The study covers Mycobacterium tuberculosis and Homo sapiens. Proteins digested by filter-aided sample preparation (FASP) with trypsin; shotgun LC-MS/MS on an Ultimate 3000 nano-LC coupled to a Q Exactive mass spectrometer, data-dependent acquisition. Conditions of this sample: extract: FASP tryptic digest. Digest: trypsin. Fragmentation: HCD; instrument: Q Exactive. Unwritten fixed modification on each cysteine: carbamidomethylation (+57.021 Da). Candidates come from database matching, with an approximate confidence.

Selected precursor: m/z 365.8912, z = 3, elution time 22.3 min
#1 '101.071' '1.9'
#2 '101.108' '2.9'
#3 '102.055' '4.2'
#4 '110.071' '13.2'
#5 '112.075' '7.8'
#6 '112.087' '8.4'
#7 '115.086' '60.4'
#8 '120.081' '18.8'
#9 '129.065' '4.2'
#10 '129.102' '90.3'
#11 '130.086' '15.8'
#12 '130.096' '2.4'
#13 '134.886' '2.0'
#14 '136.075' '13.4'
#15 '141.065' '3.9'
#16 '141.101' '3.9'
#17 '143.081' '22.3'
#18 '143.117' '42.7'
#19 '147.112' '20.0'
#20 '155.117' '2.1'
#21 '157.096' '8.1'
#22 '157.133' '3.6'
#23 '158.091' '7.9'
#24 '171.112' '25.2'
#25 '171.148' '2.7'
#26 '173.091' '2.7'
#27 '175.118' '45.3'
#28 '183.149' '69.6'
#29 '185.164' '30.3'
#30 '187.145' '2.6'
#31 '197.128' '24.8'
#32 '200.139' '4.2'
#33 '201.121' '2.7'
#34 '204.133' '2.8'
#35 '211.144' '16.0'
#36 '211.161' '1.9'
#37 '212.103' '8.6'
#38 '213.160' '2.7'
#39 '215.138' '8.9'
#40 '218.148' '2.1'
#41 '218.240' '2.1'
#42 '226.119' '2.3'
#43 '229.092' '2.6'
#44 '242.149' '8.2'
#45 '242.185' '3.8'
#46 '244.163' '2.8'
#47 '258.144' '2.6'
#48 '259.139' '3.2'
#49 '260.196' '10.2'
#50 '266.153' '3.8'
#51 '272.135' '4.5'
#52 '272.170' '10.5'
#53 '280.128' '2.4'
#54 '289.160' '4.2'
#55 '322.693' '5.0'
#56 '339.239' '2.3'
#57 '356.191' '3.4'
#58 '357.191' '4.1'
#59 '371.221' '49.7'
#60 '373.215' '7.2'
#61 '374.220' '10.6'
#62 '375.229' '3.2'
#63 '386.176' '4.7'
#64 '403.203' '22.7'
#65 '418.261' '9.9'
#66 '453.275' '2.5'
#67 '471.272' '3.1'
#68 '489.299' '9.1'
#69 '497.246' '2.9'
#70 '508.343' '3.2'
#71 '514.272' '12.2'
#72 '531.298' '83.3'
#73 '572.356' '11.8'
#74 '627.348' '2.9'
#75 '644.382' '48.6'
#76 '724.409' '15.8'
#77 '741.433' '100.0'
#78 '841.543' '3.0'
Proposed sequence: AAVIPIKNNR
Probability correct: 99%
Modifications: none
Chemical formula: C48H86N16O13
Intensity explained: 64%
Bonds covered: 8 of 9
Precursor neutral mass: 1094.652 Da
Annotated peaks: 741.43 [y6] | 531.30 [y4] | 183.15 [int IP-CO] | 115.09 [a2] | 371.22 [y6++] | 644.38 [y5] | 175.12 [y1] | 143.12 [int AV-CO] | 185.16 [int VI-CO] | 171.11 [int AV] | 403.20 [y3] | 143.08 [b2] | 211.14 [int IP] | 724.41 [y6-NH3] | 514.27 [y4-NH3] | 112.09 [R-NH3 immonium] | 242.15 [b3] | 158.09 [y1-NH3] | 322.69 [y5++] | 386.18 [y3-NH3] | 272.14 [y2-NH3] | 289.16 [y2] | 266.15 [y4++] | 242.19 [int IK] | 101.11 [K immonium] | 213.16 [int VI] | 229.09 [int NN] | 339.24 [int PIK]